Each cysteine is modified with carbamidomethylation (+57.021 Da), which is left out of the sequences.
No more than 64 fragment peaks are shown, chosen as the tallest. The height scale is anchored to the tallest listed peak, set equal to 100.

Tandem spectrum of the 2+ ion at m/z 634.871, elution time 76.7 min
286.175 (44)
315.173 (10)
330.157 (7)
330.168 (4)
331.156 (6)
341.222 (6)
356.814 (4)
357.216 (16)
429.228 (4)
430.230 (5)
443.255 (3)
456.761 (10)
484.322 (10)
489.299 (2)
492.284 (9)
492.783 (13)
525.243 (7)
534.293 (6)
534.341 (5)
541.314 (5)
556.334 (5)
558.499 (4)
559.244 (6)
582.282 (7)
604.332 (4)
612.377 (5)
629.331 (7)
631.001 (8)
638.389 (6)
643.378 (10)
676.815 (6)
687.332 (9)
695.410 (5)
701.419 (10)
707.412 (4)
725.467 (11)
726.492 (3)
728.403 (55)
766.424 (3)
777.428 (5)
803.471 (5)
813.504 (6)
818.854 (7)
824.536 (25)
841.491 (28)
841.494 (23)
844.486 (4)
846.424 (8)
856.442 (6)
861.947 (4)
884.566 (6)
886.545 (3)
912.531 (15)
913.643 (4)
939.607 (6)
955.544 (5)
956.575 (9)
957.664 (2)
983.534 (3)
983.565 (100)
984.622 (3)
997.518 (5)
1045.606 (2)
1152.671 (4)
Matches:
1) RLDFPVLAAPAV [80%]
Annotated peaks: b9 (983.565), b6 (728.403), y3 (286.175), b7 (841.494), y4 (357.216), b8 (912.531), b8(2+) (456.761), b9(2+) (492.284), b5 (629.331)

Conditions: The sample was prepared from Flavobacterium johnsoniae. The study asks what the TamA-like lipoprotein TamL does in the Bacteroidota Flavobacterium johnsoniae, using an IPTG-controlled TamL depletion strain. Cells were grown with IPTG (TamL expressed) or without it (TamL depleted), and outer membrane fractions and outer membrane vesicles were compared by label-free proteomics, with lipidomics and pull-downs as further analyses. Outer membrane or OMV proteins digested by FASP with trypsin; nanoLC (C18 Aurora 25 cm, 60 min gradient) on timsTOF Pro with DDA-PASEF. Conditions of this sample: medium: CYE medium. The protease here was trypsin. Measurements were performed with timsTOF Pro as the instrument.